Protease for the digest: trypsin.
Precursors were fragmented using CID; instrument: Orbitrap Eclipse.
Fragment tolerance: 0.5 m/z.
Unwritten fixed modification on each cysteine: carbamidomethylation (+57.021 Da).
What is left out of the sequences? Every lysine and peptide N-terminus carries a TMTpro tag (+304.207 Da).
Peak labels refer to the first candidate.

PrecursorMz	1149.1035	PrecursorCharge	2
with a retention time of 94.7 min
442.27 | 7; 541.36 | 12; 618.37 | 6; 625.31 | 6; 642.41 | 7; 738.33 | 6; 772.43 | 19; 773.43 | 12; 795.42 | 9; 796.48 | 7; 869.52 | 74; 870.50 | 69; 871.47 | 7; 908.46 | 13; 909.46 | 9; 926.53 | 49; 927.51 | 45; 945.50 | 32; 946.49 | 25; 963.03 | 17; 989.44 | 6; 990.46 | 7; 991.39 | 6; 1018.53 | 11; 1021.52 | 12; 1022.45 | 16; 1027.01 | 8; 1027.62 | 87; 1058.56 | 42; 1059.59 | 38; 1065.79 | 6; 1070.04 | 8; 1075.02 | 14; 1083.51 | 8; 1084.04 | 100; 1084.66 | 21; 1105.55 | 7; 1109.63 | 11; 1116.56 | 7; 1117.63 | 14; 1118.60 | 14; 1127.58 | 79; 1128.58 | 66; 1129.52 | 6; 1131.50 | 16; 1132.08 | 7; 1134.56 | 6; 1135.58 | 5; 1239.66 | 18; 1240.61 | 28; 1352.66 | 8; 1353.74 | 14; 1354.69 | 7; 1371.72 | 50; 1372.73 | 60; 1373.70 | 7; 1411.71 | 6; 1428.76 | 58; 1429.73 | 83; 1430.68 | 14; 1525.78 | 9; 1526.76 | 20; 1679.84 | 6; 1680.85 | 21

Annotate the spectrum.
b1: 442.27
b2: 541.36
y5: 618.37
b3: 642.41
y7: 772.43
y7+i: 773.43
y8: 869.52
y9-H2O: 908.46
y9-H2O+i: 909.46
y9: 926.53
b6: 945.50
b6+i: 946.49
b17^2: 1027.01
b7: 1058.56
b18^2: 1084.04
a8: 1117.63
b8-H2O: 1127.58
b8-H2O+i: 1128.58
y11-H2O: 1134.56
y12: 1239.66
y13: 1352.66
b10-H2O: 1353.74
b10-H2O+i: 1354.69
b10: 1371.72
b11-NH3: 1411.71
b11: 1428.76
b12: 1525.78
b14: 1679.84

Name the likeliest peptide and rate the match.
1. HVTSTDLSPEGPPGPFELL, 99%

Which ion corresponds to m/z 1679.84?
Assignment for m/z 1679.84: b14, i.e. the first 14 residues (HVTSTDLSPEGPPG), charge 1+.

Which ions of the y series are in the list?
y5, y7, y8, y9, y12 and y13.

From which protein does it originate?
Alpha-glucosidase/glycosyl hydrolase (KY5_0699, A0A291Q2K4), residues 503 to 521.